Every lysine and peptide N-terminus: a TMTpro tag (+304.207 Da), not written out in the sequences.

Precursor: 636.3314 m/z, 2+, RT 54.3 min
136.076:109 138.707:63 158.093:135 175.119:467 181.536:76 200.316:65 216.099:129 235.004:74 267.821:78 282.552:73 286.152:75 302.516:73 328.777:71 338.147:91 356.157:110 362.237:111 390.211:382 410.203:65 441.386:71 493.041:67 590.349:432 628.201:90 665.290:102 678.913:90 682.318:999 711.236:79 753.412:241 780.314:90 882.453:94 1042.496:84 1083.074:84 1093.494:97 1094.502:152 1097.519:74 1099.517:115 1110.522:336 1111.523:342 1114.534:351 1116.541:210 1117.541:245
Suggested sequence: GLDYESQR
Confidence: 95%
Formula: C48[13C]7H87N13[15N]2O19
Precursor error: +0.3 ppm
Matched intensity: 50%
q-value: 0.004
Organism: Mus musculus
Neutral mass: 1270.648 Da
Order not fixed by the main ion series: L2-D3, S6-Q7
Assignments:
ion	m/z
y5	682.318
y1	175.119
b3	590.349
y3	390.211
b4	753.412
y1-NH3	158.093
internal SQ	216.099
b1	362.237
immonium Y	136.076
y5-NH3	665.290
b5	882.453
y6-NH3	780.314
y2-NH3	286.152

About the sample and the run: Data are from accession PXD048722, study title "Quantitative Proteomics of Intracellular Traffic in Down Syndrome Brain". In terms of species, the sample is from Mus musculus. Sample conditions: strain: Ts65Dn x B6C3F1 offspring; material: cerebral cortex synaptic fraction; extract: Triton-insoluble synaptic fraction. Digested with trypsin. Acquisition instrument: Orbitrap Fusion.